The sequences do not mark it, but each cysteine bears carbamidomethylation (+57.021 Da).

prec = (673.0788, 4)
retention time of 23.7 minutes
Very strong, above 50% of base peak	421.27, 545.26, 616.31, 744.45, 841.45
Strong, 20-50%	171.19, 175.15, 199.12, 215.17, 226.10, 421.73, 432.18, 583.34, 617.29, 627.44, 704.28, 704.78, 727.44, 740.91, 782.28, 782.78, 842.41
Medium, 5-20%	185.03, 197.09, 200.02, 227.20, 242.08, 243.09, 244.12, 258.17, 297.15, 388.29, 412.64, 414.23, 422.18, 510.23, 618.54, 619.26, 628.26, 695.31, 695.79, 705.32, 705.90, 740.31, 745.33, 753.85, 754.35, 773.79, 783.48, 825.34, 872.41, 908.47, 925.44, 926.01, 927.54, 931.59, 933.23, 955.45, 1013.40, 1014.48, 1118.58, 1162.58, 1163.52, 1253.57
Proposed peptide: ELTGHMRPNGCPGVGLGDPQAIQER
Chance of being right: 99%
Theoretical neutral mass: 2688.2861 Da | Mass error: +0.0 ppm | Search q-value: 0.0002 | Observed mass: 2688.286 Da | Residues the ladder does not order: E1-L2, T3-R7, P8-C11, P12-G13, G17-D18, Q23-E24
Peak assignments: y_1 175.15 | a_2 215.17 | b_2 243.09 | y_3-H2O 414.23 | y_7²⁺ 421.27 | y_3 432.18 | y_4 545.26 | y_5 616.31 | y_5 13C 617.29 | b_11²⁺ 627.44 | b_13-H2O²⁺ 695.31 | b_13²⁺ 704.28 | y_6 744.45 | y_6 13C 745.33 | b_14²⁺ 753.85 | b_15²⁺ 782.28 | b_7 825.34 | y_7 841.45 | y_7 13C 842.41 | y_18²⁺ 933.23 | y_9 1013.40 | b_11 1253.57

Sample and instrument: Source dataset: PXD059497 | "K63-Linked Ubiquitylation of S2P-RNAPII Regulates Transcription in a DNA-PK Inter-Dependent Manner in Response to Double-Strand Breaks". The sample was obtained from Homo sapiens. Sample conditions: strain: U2OS; material: cell lysate immunoprecipitate; treatment: neocarzinostatin; time: 2 h; antibody: S2P-RNAPII; extract: immunoprecipitation, on-bead digestion. Peptides were produced with trypsin as the protease. Precursors were fragmented using HCD; instrument: Orbitrap Fusion Lumos. Low-resolution MS/MS; allow 0.5 m/z on fragment masses.